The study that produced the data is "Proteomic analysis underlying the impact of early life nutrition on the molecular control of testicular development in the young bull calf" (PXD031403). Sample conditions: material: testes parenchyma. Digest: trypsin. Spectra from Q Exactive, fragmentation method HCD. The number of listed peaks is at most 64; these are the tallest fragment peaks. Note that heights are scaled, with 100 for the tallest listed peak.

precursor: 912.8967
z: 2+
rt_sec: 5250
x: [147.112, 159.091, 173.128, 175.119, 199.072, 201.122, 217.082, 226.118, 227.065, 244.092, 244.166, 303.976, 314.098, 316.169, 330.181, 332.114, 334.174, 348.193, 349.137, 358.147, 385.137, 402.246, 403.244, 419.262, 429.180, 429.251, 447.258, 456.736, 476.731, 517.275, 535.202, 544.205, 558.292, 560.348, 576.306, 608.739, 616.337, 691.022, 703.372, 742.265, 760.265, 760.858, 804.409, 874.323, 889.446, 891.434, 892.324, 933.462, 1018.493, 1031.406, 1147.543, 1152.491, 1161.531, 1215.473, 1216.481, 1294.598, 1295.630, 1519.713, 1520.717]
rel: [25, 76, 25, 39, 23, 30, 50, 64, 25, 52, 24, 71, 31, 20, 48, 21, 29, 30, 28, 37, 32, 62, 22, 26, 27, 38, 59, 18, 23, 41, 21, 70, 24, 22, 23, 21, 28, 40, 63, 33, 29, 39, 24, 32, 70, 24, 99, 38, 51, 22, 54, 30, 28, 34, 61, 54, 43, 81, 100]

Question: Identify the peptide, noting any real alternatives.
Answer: LSFVLEDEPMEADSEN
Est. probability: 99%

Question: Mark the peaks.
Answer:
892.324: y8
544.205: int(PMEAD)
447.258: b4
244.092: y2-H2O
330.181: b3-H2O
429.251: b4-H2O
933.462: b8
874.323: y8-H2O
201.122: b2
348.193: b3
334.174: int(SFV)
349.137: y3
1161.531: b10
429.180: int(PMEA)
419.262: a4
173.128: a2
804.409: b7
560.348: b5
535.202: y5
332.114: y3-NH3

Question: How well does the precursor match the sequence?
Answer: The error is +0.9 ppm, given a calculated m/z of 912.8958.